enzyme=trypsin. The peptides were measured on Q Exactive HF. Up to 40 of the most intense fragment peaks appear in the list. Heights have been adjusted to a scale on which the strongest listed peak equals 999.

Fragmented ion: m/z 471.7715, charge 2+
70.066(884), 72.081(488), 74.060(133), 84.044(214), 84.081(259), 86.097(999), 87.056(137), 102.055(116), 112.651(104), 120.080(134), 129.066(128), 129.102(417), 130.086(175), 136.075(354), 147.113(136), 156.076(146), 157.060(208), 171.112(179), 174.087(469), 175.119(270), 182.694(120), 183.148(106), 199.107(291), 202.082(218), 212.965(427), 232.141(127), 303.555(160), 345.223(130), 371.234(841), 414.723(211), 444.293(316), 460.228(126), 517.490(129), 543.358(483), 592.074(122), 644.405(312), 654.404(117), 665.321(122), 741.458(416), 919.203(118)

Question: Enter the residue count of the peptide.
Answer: Number of residues: 9.

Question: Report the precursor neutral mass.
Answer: Using (m/z − 1.00728) × 2, the mass is 941.528 Da.

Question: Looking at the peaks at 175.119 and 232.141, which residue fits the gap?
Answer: Here the gap is 57.022, a match for glycine (G) with its residue mass of 57.021.

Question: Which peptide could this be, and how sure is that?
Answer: NSPTVVIGR (99%)

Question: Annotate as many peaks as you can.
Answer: 175.119 -> y(1); 232.141 -> y(2); 345.223 -> y(3); 444.293 -> y(4); 543.358 -> y(5); 644.405 -> y(6); 741.458 -> y(7); 371.234 -> y(7)++; 202.082 -> b(2); 87.056 -> a(1); 174.087 -> a(2); 171.112 -> int. IG; 199.107 -> int. PT; 70.066 -> Imm-P; 72.081 -> Imm-V; 74.060 -> Imm-T; 86.097 -> Imm-L/I

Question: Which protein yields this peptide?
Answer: Lipoyl amidotransferase LIPT1, mitochondrial (LIPT1, O46419), residues 68 to 76.